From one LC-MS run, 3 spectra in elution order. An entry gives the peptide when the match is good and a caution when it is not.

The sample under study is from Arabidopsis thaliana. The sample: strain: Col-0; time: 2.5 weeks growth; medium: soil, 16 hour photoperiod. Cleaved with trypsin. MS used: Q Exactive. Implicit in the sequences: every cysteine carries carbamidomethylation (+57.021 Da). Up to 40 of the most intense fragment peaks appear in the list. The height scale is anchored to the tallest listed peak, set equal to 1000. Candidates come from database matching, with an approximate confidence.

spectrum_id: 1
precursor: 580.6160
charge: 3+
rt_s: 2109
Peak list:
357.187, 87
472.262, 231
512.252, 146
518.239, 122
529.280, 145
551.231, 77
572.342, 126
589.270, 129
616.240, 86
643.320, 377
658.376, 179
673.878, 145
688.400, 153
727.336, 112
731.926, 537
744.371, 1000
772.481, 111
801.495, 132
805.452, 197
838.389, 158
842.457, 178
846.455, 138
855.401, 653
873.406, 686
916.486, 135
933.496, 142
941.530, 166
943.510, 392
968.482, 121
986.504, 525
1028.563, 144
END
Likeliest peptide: VADAFSYLETNH(+15.99)ATGK
Match confidence: unlikely, 35%
Interpreted peaks: 529.280 y(5), 643.320 y(6) +N, 744.371 y(7) +T, 873.406 y(8) +E, 986.504 y(9) +L, 357.187 b(4), 512.252 y(5)-NH3, 727.336 y(7)-NH3, 855.401 y(8)-H2O, 968.482 y(9)-H2O

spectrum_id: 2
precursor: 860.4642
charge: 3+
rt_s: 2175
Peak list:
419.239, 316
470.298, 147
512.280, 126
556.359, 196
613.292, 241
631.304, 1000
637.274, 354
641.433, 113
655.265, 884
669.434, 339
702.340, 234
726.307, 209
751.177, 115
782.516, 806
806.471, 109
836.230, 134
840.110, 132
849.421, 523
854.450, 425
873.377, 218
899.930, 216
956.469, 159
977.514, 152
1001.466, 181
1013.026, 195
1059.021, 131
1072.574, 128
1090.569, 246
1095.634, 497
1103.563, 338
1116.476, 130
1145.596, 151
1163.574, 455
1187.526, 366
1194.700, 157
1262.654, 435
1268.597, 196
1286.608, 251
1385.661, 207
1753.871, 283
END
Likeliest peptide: AKGVSLLLPTDVVVADKFAPDANSK + an aluminium ion in place of three protons (+23.958 Da) (site open)
Match confidence: possible, 40%
Interpreted peaks: 631.304 y(6), 702.340 y(7) +A, 849.421 y(8) +F, 977.514 y(9) +K, 1116.476 y(10) +D(+23.96), 1187.526 y(11) +A, 1286.608 y(12) +V, 1385.661 y(13) +V, 669.434 b(7), 782.516 b(8) +L, 1095.634 b(11) +PTD, 1194.700 b(12) +V, 613.292 y(6)-H2O, 1268.597 y(12)-H2O, 1103.563 y(21)-H2O²⁺, 1072.574 b(21)-NH3²⁺, 641.433 a(7), 854.450 precursor-H2O³⁺

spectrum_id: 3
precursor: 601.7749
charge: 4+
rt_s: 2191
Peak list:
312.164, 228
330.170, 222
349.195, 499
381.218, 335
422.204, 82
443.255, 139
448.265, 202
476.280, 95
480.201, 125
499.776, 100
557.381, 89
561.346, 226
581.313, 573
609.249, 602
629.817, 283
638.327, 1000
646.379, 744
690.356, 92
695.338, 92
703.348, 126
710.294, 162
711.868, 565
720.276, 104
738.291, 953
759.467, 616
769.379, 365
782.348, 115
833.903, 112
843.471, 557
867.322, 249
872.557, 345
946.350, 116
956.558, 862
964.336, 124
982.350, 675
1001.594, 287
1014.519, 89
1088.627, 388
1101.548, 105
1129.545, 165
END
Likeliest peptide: SIPSAEEEDFNYRFNSISFK with an aluminium ion in place of three protons (+23.958 Da) (unlocalised)
Match confidence: possible, 40%
Interpreted peaks: 381.218 y(3) +SFK, 499.776 y(8)²⁺, 581.313 y(9)²⁺ +Y, 638.327 y(10)²⁺ +N, 711.868 y(11)²⁺ +F, 769.379 y(12)²⁺ +D, 833.903 y(13)²⁺ +E, 609.249 b(6), 738.291 b(7) +E, 867.322 b(8) +E, 982.350 b(9) +D, 476.280 y(4)-H2O, 629.817 y(10)-NH3²⁺, 703.348 y(11)-NH3²⁺, 720.276 b(7)-H2O, 964.336 b(9)-H2O, 710.294 a(7)